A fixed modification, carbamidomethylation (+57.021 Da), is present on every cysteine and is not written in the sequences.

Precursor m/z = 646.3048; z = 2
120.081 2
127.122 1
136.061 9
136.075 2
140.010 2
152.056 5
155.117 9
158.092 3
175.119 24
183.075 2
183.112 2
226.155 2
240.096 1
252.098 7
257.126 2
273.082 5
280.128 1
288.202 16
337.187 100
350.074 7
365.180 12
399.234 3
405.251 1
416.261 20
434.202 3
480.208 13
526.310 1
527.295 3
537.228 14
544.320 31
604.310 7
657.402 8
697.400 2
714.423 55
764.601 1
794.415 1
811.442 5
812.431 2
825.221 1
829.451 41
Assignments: 175.12 y1, 288.20 y2, 416.26 y3, 544.32 y4, 657.40 y5, 714.42 y6, 829.45 y7, 183.08 b2, 350.07 b3, 158.09 y1-NH3, 399.23 y3-NH3, 526.31 y4-H2O, 527.30 y4-NH3, 697.40 y6-NH3, 811.44 y7-H2O, 812.43 y7-NH3, 252.10 b3-H3PO4, 365.18 b4-H3PO4, 480.21 b5-H3PO4, 537.23 b6-H3PO4, 257.13 internal QQ
Assignment: [Gln->pyro-Glu]-QAS[Phospho]LDGLQQLR [0.99]
PTMs: cyclisation to pyroglutamate on the N-terminus and phosphorylation on S3; Mass error: -1.5 ppm; Explained intensity: 63%; Bond coverage: 9 of 10; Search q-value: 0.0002; Neutral mass: 1290.595 Da; Stretches of unproven order: Q1-A2

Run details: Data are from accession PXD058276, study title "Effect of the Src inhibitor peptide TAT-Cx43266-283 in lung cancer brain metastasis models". The biological source of the sample is Mus musculus. The study tests whether the Src inhibitor peptide TAT-Cx43266-283 acts against lung cancer brain metastasis, using cancer stem cells from the murine LLC lung cancer line in vitro and as intracranial implants in immunocompetent mice. Phosphoproteomics of cells or brain tumour tissue was used to find signalling pathways changed by the peptide. Recorded for this sample: extract: phosphopeptides (titanium dioxide enrichment). The sample was digested using trypsin. The instrument in this experiment was Q Exactive.